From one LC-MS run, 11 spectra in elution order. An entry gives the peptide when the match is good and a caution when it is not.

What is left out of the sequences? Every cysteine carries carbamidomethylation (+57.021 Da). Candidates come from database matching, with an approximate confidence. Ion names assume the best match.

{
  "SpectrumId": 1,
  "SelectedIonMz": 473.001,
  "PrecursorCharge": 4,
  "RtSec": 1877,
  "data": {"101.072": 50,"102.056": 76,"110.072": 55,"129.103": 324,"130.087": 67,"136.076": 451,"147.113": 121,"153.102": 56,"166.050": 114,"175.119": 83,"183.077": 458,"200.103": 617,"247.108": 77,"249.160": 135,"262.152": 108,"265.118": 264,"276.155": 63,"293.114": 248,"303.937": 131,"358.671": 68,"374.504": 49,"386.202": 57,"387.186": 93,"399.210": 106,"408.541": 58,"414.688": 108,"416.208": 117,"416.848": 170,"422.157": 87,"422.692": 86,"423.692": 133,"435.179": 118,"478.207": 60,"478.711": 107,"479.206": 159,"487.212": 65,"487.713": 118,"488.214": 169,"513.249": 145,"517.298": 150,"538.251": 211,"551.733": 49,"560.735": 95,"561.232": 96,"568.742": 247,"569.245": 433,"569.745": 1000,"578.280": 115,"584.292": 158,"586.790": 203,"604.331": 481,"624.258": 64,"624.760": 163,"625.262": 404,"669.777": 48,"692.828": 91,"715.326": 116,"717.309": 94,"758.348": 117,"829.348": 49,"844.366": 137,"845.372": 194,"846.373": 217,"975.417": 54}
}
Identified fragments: 147.113: y1 +K, 276.155: y2 +E, 517.298: y4 +LQ, 604.331: y5 +S, 586.790: b10++, 129.103: y1-H2O, 130.087: y1-NH3, 386.202: y3-H2O, 387.186: y3-NH3, 578.280: b10-NH3++, 101.072: imm(Q), 102.056: imm(E)
Leading candidate: KSKPMKEDNNLSLQEK, 0.90
Chemical formula: C79H137N23O28S
Theoretical neutral mass: 1887.9724 Da
Explained intensity: 17%
Species: Mus musculus

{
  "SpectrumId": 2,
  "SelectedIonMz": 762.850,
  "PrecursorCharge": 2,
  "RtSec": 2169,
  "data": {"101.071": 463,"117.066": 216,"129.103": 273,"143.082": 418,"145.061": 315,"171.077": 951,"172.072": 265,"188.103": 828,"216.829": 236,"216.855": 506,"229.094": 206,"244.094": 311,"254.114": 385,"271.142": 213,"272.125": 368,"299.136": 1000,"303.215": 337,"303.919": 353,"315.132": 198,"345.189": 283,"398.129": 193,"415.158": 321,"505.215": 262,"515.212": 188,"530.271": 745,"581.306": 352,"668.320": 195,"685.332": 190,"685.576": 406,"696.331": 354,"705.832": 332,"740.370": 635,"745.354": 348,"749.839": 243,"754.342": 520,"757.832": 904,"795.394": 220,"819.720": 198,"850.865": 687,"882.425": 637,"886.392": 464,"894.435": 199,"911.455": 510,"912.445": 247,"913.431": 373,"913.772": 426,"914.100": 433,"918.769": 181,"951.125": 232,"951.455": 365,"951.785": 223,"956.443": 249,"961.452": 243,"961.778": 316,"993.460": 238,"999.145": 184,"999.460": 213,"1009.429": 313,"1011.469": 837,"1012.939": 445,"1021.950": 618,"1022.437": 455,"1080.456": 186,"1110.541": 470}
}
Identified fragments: 303.215: y2 +RK, 581.306: y4 +YD, 696.331: y5 +D, 795.394: y6 +V, 882.425: y7 +S, 1011.469: y8 +E, 1110.541: y9 +V, 705.832: y13++, 172.072: b2 +NG, 229.094: b3 +G, 415.158: b5 +GE, 129.103: y1-H2O, 993.460: y8-H2O, 668.320: y12-H2O++, 398.129: b5-NH3, 754.342: prec-NH3++, 244.094: int(GGE)
Leading candidate: NGGGEVESVDYDRK, 0.99
Chemical formula: C62H97N19O26
Theoretical neutral mass: 1523.6852 Da
Explained intensity: 25%
Species: Mus musculus

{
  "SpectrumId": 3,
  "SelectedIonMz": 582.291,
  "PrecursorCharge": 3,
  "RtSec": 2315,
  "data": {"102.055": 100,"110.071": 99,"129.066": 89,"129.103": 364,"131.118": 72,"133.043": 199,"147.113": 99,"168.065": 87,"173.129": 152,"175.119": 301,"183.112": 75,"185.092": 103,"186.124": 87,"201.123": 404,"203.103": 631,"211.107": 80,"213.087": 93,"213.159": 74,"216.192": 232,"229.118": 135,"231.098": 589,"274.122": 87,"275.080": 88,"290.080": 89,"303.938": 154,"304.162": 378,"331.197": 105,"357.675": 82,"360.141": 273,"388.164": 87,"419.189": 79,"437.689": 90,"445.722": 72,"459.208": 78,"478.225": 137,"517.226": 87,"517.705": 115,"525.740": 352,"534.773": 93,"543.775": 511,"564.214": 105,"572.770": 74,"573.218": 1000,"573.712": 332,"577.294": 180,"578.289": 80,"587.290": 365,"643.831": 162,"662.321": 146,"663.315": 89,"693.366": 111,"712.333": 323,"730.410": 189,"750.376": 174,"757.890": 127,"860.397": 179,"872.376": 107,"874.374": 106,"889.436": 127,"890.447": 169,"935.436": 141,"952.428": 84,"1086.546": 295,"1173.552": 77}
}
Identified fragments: 147.113: y1 +K, 331.197: y3 +PS, 730.410: y7, 1086.546: y11, 543.775: y11++, 587.290: y12++ +S, 643.831: y13++ +L, 693.366: y14++ +V, 757.890: y15++ +E, 231.098: b2 +TE, 360.141: b3 +E, 459.208: b4 +V, 129.103: y1-H2O, 534.773: y11-H2O++, 578.289: y12-H2O++, 213.087: b2-H2O, 203.103: a2, 102.055: imm(E)
Leading candidate: TEEVLSPDGSPSKSPSK, 0.99
Chemical formula: C73H121N19O30
Theoretical neutral mass: 1743.8527 Da
Explained intensity: 36%
Species: Mus musculus

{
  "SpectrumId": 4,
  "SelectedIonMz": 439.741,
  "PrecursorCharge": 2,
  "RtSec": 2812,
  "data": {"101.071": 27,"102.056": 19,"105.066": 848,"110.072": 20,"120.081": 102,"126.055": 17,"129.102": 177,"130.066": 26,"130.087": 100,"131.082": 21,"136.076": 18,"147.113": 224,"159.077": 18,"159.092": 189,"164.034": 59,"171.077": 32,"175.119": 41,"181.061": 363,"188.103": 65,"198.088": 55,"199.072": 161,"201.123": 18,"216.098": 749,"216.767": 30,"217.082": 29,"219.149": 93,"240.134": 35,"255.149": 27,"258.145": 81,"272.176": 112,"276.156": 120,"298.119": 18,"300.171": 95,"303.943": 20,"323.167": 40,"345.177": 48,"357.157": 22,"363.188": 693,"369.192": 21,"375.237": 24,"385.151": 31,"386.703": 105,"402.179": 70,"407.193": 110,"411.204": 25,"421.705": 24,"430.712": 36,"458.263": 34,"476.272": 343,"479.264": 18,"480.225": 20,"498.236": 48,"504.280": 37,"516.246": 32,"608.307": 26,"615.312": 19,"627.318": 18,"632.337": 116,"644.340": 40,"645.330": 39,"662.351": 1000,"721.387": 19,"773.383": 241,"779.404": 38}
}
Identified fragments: 175.119: y1 +R, 375.237: y3 +SL, 504.280: y4 +E, 632.337: y5 +Q, 779.404: y6 +F, 615.312: y5-NH3, 219.149: a2, 101.071: imm(Q), 102.056: imm(E), 120.081: imm(F)
Leading candidate: VFQESLR, 0.45; or VFQESIR, 0.45
The I/L forms fit the peaks equally well.
Looks chimeric with: SQWLSEK [z=2] - 147.113: y1, 216.098: b2, 276.156: y2, 363.188: y3, 402.179: b3, 476.272: y4, 662.351: y5

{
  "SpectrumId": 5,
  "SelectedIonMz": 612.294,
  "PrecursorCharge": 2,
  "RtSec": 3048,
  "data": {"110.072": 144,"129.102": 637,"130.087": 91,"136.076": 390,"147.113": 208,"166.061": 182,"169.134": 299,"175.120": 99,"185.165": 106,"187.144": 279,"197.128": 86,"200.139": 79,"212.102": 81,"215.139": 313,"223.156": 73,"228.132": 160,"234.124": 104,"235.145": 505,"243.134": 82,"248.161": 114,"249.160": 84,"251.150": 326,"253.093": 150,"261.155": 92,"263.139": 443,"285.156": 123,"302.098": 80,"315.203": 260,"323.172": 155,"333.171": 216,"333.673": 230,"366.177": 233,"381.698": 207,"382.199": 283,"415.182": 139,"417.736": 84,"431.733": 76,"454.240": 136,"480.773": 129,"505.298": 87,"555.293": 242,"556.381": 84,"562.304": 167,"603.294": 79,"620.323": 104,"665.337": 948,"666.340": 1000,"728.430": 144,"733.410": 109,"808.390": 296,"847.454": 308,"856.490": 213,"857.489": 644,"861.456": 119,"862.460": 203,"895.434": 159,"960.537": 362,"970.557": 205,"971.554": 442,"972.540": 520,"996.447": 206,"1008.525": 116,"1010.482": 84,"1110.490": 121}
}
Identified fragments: 147.113: y1 +K, 261.155: y2 +N, 808.390: y7, 996.447: y9 +GM, 1110.490: y10 +N, 228.132: b2 +IN, 285.156: b3 +G, 129.102: y1-H2O, 130.087: y1-NH3, 200.139: a2, 603.294: prec-H2O++
Leading candidate: INGMSMETVNK, 0.90
Chemical formula: C49H86N14O18S2
Theoretical neutral mass: 1222.5686 Da
Explained intensity: 14%
Looks chimeric with: ARPEPNPVIEGDLKPAK [z=3] - 315.203: y3, 454.240: b4, 556.381: y5, 665.337: b6, 728.430: y7, 861.456: b8, 970.557: y9

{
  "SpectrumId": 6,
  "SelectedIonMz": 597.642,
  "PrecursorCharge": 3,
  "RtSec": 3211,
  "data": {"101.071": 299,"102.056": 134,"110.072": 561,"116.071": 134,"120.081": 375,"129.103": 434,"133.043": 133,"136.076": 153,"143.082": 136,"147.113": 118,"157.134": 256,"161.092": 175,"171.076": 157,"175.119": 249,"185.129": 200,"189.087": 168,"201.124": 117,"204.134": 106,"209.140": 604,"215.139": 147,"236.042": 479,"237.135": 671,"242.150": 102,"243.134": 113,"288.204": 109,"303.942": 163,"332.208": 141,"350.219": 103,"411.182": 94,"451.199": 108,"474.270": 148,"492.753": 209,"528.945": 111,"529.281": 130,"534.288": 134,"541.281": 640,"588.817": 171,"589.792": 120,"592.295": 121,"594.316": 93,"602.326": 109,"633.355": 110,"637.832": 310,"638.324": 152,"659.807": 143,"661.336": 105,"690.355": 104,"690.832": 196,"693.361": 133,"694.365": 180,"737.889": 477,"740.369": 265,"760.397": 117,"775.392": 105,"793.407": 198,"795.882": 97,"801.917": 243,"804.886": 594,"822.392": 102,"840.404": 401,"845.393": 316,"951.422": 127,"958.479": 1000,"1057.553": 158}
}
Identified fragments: 147.113: y1 +K, 451.199: y4 +GSC, 661.336: y6 +PL, 594.316: y10++, 637.832: y11++ +S, 694.365: y12++ +L, 737.889: y13++ +S, 801.917: y14++ +Q, 189.087: b2 +ST, 129.103: y1-H2O, 793.407: y14-NH3++, 171.076: b2-H2O, 161.092: a2, 101.071: imm(Q), 102.056: imm(E), 133.043: imm(C(cam))
Leading candidate: STQSLSLQREPLGSCK, 0.99
Chemical formula: C73H127N23O27S
Theoretical neutral mass: 1789.8992 Da
Explained intensity: 23%

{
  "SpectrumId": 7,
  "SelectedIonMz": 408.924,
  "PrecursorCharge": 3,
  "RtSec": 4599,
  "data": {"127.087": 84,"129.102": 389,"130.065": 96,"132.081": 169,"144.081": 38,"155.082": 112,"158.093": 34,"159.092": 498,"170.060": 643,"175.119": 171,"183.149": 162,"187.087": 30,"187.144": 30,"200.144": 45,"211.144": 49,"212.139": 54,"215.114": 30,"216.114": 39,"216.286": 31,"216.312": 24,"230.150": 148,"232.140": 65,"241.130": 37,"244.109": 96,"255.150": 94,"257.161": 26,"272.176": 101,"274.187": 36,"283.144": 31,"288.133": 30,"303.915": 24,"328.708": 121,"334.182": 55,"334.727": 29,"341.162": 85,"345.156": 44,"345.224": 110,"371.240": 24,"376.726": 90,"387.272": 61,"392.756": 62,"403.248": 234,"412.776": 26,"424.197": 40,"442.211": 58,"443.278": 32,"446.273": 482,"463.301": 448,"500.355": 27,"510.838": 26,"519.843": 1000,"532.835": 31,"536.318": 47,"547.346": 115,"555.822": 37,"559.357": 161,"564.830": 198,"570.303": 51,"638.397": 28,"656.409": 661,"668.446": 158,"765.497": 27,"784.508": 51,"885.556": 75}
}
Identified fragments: 175.119: y1 +R, 274.187: y2 +V, 387.272: y3 +L, 500.355: y4 +L, 668.446: y6 +PA, 334.727: y6++, 412.776: y7++ +R, 463.301: y8++ +T, 519.843: y9++ +L, 158.093: y1-NH3, 257.161: y2-NH3, 510.838: y9-H2O++, 272.176: a2, 403.248: prec-NH3+++, 371.240: int(LTR), 159.092: imm(W)
Leading candidate: WLTRPALLVR, 0.99
Chemical formula: C58H97N17O12
Theoretical neutral mass: 1223.7503 Da
Explained intensity: 36%
Species: Mus musculus

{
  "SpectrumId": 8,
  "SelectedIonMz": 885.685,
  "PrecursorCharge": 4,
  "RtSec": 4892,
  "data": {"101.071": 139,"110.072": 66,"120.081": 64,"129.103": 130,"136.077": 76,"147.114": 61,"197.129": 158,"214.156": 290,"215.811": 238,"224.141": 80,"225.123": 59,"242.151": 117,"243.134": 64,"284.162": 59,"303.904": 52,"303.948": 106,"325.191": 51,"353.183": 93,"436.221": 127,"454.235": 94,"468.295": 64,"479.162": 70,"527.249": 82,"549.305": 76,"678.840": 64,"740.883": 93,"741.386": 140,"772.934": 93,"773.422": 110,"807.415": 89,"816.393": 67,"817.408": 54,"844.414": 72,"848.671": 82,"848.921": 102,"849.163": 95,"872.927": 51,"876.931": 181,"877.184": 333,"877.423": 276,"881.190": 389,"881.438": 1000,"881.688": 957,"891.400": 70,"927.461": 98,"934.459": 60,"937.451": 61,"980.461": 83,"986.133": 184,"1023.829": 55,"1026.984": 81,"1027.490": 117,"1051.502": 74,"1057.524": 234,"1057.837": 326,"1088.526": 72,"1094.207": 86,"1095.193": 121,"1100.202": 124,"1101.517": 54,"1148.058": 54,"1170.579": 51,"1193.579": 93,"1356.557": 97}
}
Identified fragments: 527.249: y4, 927.461: y8, 891.400: y15++, 1026.984: y18++ +GTL, 1148.058: y20++ +EL, 986.133: y25+++, 1023.829: y26+++ +L, 1057.524: y27+++ +T, 1100.202: y28+++ +Q, 242.151: b2 +QL, 243.134: y2-H2O, 224.141: b2-H2O, 225.123: b2-NH3, 353.183: b3-NH3, 454.235: b4-NH3, 678.840: b11-H2O++, 101.071: a1, 214.156: a2, 881.190: prec-H2O++++, 881.438: prec-NH3++++, 110.072: imm(H), 120.081: imm(F), 881.688: prec-NH3++++ M+1, 1027.490: y18++ M+1
Leading candidate: QLQTLFQEEKELGTLHTEETQEGSQKHEEL, 0.90
Chemical formula: C151H239N41O57
Theoretical neutral mass: 3538.7064 Da
Explained intensity: 52%
Species: Mus musculus

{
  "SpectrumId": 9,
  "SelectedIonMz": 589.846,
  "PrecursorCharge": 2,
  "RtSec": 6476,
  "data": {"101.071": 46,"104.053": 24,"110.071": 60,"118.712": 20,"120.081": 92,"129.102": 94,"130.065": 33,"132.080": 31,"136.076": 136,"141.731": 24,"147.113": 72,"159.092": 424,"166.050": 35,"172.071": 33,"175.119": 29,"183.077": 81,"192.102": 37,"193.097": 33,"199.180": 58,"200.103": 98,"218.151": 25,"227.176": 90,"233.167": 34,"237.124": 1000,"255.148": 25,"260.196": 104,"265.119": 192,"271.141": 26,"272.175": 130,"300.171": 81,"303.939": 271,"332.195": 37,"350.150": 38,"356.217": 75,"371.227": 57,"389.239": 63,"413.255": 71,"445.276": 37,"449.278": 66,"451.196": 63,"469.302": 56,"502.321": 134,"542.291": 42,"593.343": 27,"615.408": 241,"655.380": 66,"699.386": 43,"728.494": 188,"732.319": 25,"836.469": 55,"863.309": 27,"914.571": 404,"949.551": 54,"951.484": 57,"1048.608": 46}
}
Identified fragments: 147.113: y1 +K, 260.196: y2 +L, 389.239: y3 +E, 502.321: y4 +I, 615.408: y5 +I, 728.494: y6 +I, 914.571: y7 +W, 265.119: b2 +TY, 451.196: b3 +W, 129.102: y1-H2O, 371.227: y3-H2O, 449.278: y7-NH3++, 237.124: a2, 199.180: int(II-CO), 227.176: int(II), 272.175: int(WI-CO), 300.171: int(WI), 350.150: int(YW), 356.217: int(IIE), 413.255: int(WII), 469.302: int(IIIE), 136.076: imm(Y), 159.092: imm(W)
Leading candidate: TYWIIIELK, 0.99
Chemical formula: C59H91N11O14
Theoretical neutral mass: 1177.6747 Da
Explained intensity: 71%
Species: Mus musculus

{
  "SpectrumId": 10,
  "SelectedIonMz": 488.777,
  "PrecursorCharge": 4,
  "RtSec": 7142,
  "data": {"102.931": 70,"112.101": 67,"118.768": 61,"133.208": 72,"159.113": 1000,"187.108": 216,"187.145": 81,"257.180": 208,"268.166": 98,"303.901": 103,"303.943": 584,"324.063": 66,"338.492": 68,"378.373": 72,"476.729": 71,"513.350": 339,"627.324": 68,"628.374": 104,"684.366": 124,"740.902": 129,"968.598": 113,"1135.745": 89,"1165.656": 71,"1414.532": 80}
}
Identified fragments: 513.350: y4, 257.180: y4++, 628.374: y5 +D, 968.598: y8 +LQV, 684.366: y11++ +MHM, 740.902: y12++ +L, 187.108: b2 +SV, 159.113: a2
Leading candidate: SVATLLMHMLQVDPLKR, 0.90
Chemical formula: C86H150N24O23S2
Theoretical neutral mass: 1951.0747 Da
Explained intensity: 56%
Species: Mus musculus

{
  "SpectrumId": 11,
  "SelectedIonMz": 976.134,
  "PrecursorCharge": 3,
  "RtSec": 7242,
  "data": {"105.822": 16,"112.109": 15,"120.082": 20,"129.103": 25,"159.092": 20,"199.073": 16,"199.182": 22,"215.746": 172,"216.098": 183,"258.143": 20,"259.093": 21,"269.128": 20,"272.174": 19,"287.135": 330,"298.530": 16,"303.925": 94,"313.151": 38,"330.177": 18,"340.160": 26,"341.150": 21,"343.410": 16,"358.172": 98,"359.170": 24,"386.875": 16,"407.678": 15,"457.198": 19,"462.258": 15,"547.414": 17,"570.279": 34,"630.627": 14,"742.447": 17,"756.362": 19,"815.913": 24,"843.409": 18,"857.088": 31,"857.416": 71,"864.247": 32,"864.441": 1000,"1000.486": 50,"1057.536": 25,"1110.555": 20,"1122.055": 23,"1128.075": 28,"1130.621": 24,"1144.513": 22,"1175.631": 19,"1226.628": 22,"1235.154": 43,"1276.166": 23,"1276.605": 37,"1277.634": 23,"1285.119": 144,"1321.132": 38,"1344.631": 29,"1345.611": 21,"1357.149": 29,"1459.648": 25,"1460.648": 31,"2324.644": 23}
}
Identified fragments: 462.258: y4, 1144.513: y9, 1344.631: y11 +SL, 1459.648: y12 +D, 843.409: y14++ +LL, 1000.486: y16++ +WQ, 1285.119: y21++, 216.098: b2 +TN, 287.135: b3 +A, 358.172: b4 +A, 1276.605: b22++, 129.103: y1-H2O, 258.143: y2-H2O, 199.073: b2-NH3, 269.128: b3-H2O, 340.160: b4-H2O, 341.150: b4-NH3, 330.177: a4, 457.198: int(PTEE), 570.279: int(PTEEL), 756.362: int(PTEELW), 159.092: imm(W), 1460.648: y12 M+1
Leading candidate: TNAAPTEELWQLLDSLCQHQESVEK, 0.90
Chemical formula: C125H196N34O45S
Theoretical neutral mass: 2925.3815 Da
Explained intensity: 37%
Species: Mus musculus

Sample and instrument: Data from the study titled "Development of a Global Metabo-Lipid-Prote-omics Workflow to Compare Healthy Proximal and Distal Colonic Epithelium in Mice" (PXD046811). The specimen is from Mus musculus. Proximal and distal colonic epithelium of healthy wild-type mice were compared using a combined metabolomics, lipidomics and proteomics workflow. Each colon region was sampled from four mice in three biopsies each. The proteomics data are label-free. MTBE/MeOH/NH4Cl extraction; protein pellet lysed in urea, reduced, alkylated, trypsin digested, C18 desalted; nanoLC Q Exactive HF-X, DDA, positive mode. Proteins were proteolysed with trypsin. Acquired on Q Exactive HF-X with HCD.